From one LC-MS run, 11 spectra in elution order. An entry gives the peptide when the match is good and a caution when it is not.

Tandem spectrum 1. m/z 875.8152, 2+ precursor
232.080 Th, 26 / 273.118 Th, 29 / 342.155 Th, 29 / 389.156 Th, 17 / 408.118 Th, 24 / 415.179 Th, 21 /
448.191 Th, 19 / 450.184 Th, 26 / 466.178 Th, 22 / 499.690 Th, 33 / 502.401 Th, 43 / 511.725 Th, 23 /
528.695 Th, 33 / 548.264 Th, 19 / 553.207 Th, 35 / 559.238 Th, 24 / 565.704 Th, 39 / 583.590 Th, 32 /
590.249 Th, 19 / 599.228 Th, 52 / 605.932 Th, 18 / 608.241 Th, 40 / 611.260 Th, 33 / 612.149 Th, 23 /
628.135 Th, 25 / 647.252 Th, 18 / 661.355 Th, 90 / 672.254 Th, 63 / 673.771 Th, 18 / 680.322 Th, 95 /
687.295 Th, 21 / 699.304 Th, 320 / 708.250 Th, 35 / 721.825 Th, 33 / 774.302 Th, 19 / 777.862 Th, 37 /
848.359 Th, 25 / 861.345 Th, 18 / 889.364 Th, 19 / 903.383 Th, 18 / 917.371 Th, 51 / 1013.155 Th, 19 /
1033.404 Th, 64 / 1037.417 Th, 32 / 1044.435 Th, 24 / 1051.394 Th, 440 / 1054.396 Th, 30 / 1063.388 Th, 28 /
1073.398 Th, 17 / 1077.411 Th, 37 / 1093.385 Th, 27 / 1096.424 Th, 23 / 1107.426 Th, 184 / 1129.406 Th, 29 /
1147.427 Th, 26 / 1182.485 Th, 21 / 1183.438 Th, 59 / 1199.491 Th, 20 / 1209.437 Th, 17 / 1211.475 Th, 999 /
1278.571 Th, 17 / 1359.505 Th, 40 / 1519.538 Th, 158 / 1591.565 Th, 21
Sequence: unidentified

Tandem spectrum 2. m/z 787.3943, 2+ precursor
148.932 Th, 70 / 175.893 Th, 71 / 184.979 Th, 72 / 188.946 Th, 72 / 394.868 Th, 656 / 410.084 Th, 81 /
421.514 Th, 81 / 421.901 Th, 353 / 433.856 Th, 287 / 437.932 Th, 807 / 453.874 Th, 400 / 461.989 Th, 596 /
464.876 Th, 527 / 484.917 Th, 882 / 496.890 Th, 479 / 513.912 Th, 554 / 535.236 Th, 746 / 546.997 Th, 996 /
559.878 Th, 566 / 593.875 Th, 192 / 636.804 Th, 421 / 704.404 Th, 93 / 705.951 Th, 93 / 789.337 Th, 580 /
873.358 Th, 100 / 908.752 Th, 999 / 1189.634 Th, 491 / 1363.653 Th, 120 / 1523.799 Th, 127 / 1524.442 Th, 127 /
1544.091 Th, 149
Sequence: unidentified

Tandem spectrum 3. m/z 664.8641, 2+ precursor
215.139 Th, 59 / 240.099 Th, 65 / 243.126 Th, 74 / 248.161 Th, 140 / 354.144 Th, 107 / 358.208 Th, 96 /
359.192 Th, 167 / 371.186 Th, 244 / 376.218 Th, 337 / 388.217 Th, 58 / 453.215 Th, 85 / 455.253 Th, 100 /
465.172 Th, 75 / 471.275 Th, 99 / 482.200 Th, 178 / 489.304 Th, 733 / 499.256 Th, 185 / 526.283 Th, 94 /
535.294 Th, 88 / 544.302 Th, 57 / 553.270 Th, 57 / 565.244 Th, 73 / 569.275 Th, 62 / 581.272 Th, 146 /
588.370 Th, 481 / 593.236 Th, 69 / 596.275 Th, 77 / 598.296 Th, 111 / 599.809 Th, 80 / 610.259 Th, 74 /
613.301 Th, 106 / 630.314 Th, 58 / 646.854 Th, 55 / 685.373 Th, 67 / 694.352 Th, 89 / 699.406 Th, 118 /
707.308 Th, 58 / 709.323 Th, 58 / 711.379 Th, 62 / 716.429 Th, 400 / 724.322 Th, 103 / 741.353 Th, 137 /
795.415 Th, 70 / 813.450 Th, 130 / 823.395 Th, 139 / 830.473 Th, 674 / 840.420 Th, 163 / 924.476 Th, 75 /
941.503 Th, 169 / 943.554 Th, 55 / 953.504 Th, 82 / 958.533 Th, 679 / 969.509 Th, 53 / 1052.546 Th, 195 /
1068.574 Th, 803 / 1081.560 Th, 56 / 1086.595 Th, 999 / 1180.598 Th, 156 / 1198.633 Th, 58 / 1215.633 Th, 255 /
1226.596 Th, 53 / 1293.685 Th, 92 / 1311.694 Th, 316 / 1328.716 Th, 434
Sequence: no confident match

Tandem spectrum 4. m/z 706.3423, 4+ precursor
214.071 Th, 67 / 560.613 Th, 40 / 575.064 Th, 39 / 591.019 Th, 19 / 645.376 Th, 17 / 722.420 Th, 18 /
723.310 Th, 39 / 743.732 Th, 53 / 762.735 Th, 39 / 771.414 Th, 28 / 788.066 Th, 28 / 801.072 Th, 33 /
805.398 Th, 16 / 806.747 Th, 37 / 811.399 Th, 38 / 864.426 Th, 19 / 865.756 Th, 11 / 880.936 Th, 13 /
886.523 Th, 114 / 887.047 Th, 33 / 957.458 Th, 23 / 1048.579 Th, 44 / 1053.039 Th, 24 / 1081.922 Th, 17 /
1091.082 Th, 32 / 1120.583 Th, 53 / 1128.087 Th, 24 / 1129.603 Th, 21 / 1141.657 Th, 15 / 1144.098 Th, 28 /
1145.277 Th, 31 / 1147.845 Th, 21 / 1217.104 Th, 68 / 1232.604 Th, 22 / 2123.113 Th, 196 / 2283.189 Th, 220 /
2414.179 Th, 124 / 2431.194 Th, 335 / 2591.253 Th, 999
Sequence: not identified

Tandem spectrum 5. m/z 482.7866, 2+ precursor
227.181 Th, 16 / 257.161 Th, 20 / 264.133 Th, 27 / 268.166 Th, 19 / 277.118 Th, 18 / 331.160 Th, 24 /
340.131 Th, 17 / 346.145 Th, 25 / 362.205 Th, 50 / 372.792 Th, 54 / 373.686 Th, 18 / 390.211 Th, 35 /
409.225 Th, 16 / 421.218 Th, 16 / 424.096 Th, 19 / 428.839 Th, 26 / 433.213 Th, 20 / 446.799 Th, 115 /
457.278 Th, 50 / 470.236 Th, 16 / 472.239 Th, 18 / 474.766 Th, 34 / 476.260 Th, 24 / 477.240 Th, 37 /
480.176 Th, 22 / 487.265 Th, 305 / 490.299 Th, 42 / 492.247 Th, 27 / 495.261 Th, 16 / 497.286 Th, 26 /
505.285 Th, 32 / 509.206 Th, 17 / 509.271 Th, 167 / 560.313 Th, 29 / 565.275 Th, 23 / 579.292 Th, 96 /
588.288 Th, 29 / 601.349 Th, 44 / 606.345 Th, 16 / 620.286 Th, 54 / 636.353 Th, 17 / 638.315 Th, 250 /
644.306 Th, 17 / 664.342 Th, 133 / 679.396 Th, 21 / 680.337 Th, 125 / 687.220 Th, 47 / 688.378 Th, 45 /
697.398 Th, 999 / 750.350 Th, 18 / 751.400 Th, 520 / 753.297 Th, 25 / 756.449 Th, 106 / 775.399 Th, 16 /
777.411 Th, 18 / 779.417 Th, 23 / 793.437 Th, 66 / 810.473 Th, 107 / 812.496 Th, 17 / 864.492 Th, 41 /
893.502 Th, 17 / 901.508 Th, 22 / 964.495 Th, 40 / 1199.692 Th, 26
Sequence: none found

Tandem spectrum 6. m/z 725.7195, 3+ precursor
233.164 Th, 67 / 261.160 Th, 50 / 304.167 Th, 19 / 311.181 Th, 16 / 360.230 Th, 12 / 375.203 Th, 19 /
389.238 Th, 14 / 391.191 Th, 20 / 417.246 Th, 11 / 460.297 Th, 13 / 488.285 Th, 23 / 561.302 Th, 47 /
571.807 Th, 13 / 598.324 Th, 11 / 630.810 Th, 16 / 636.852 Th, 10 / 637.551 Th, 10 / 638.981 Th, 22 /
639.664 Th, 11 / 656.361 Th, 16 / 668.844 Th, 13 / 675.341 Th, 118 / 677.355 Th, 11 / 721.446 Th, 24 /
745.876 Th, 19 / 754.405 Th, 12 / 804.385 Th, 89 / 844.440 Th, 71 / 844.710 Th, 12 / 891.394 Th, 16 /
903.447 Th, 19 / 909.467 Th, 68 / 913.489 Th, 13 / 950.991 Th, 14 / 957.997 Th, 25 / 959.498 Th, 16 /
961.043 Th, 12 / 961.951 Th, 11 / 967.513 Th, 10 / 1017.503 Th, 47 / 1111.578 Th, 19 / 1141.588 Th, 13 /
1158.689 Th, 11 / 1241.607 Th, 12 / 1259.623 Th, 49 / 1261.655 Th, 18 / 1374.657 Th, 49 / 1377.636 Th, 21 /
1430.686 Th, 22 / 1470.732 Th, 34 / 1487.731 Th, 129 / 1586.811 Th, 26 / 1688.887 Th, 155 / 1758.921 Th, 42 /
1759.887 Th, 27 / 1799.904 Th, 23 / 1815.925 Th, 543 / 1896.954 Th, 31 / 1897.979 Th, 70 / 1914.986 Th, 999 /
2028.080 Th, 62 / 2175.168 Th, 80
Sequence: not identified

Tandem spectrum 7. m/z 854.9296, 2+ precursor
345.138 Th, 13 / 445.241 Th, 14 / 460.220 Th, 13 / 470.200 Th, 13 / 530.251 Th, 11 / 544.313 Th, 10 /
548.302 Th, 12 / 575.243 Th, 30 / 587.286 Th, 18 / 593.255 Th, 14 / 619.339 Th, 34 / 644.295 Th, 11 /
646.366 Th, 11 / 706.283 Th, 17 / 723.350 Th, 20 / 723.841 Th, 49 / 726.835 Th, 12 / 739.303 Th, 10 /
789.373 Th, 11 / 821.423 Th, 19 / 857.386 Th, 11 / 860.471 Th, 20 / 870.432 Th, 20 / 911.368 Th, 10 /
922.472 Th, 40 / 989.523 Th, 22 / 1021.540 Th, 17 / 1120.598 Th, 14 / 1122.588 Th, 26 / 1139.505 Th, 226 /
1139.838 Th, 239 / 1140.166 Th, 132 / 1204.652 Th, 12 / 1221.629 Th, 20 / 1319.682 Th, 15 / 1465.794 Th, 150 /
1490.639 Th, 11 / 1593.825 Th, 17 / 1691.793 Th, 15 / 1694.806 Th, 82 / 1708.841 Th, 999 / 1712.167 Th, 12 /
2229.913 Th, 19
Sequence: DQPFVTVTTTNINMK 45% or NEPFVTVTTTNINMK 40%
Another sequence also explains some of the peaks.
Fragment ions under the best match:
ion	m/z
y7	821.423
y8 +T	922.472
y9 +V	1021.540
y10 +T	1122.588
y14	1593.825
b5	587.286
b8-H2O	870.432

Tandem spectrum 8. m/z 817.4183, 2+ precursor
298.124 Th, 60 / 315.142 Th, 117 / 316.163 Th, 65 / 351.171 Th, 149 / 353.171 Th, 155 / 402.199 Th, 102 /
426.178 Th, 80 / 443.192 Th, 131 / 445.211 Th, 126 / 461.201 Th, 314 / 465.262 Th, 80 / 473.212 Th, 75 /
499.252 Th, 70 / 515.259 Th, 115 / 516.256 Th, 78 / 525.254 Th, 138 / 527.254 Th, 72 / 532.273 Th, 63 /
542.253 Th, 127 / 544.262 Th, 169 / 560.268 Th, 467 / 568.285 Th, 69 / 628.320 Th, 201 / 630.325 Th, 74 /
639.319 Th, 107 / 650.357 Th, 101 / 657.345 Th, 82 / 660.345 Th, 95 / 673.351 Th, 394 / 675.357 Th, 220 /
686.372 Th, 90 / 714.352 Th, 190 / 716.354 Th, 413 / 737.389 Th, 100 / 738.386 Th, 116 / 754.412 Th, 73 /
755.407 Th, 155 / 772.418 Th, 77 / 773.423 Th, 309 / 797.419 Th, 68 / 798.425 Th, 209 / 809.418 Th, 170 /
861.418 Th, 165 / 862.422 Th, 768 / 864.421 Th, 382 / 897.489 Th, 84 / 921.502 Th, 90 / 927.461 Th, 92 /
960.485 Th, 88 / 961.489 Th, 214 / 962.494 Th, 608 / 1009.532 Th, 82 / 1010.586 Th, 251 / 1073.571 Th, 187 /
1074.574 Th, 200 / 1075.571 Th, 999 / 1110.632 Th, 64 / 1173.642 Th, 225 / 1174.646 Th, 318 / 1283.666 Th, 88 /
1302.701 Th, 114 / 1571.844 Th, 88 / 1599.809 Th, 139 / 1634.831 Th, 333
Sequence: no peptide assigned
Some peaks fit a peptide that may have been co-isolated: ASSSQVLVFSYIGM(ox)K [z=2] - y3 351.171, b5 461.201, b6 560.268, b7 673.351, y6 714.352, b8 772.418, y7 861.418, y8 960.485, y9 1073.571

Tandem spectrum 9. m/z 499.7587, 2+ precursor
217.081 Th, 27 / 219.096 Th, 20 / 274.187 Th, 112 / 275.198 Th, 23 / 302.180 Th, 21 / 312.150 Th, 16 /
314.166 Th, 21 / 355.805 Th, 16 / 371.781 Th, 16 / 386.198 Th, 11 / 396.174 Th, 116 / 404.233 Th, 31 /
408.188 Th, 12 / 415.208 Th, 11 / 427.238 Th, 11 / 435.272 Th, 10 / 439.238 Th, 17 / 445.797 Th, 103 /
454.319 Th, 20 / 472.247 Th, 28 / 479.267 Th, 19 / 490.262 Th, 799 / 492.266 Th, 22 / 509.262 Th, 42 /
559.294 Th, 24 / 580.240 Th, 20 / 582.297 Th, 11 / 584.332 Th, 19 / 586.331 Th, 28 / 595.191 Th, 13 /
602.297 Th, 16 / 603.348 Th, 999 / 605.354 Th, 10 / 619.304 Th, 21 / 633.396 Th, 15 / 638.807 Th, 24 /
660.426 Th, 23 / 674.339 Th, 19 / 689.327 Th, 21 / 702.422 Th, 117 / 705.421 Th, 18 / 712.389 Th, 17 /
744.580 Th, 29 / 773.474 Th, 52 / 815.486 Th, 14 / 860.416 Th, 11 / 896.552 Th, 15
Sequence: none found

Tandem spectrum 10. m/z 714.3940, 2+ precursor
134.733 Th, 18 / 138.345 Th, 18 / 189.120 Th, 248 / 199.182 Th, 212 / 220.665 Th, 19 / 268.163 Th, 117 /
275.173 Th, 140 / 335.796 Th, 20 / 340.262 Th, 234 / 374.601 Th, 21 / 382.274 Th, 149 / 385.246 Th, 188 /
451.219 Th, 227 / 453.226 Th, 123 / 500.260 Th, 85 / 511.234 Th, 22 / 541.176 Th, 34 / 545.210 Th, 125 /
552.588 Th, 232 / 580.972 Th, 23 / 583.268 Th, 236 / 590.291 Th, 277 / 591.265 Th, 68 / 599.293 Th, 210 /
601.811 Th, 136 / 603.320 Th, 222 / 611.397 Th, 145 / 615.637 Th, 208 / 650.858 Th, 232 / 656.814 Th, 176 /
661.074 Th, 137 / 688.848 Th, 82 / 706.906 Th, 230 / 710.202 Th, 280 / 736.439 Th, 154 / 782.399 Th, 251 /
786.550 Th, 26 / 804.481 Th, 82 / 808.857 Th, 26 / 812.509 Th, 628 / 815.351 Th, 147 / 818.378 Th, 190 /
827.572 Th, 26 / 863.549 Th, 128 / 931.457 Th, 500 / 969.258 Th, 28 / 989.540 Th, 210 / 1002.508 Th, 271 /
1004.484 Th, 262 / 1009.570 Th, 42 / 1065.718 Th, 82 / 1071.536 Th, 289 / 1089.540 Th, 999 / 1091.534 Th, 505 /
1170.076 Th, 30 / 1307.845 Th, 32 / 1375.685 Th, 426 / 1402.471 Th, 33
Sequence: unidentified

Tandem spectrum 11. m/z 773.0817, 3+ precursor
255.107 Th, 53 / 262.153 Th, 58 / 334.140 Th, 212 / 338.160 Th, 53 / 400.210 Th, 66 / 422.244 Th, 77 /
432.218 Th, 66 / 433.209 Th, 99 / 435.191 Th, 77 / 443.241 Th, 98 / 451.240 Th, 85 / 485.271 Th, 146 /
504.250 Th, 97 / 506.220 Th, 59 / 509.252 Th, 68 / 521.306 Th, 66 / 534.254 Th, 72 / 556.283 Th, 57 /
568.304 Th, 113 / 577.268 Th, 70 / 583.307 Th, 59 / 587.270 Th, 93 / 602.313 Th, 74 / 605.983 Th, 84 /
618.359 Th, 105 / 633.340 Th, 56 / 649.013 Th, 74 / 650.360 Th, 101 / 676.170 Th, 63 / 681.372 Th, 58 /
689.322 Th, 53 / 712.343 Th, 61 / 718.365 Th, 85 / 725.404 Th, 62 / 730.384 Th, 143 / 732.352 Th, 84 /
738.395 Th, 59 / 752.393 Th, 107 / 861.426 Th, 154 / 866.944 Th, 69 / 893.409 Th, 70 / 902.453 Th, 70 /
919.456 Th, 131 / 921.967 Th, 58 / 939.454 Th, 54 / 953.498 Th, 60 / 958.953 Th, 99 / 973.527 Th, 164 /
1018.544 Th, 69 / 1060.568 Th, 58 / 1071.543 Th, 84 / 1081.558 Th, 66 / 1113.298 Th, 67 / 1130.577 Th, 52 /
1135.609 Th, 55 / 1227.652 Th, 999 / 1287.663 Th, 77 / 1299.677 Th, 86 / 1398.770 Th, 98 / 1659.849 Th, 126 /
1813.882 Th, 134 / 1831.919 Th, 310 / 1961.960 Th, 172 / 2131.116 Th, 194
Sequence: not identified
Some peaks fit a peptide that may have been co-isolated: SVGQITAFDVAPAVVMFLGEHK [z=3] - b5 485.271, y6 730.384, y7 861.426, b9 919.456, y11 1227.652, y15 1659.849

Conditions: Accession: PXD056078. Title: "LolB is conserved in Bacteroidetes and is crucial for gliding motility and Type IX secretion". Sample source (organism): Flavobacterium johnsoniae. Outer membrane fractions of Flavobacterium johnsoniae wild type and lolA1 or lolB1 deletion strains grown in rich CYE medium were compared by label-free proteomics. The aim was to see which outer membrane proteins and lipoproteins, especially gliding and Type IX secretion components, depend on LolA1 and LolB1. The protease here was trypsin. Mass spectrometer used: timsTOF Pro.